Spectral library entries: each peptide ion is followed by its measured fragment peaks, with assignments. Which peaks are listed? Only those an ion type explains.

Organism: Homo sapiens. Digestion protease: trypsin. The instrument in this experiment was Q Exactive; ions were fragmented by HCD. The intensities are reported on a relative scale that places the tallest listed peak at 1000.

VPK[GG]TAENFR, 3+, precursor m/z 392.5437
102.06 / 350 <imm. E>; 120.08 / 253 <imm. F>
158.09 / 169 <y1-NH3>; 169.13 / 797 <a2>
175.12 / 795 <y1>; 197.13 / 508 <b2>
305.16 / 123 <y2-NH3>; 322.19 / 566 <y2>
419.21 / 209 <y3-NH3>; 436.23 / 985 <y3>
501.26 / 255 <b8++>; 512.28 / 181 <internal-PK[GG]TA>
529.77 / 99 <y8-H2O++>; 538.78 / 419 <y8++>
547.26 / 125 <y4-H2O>; 548.25 / 107 <y4-NH3>
565.27 / 509 <y4>; 636.31 / 473 <y5>
641.33 / 146 <internal-PK[GG]TAE>; 719.35 / 138 <y6-H2O>
737.36 / 1000 <y6>; 979.49 / 166 <y7>
Reliability: 0.99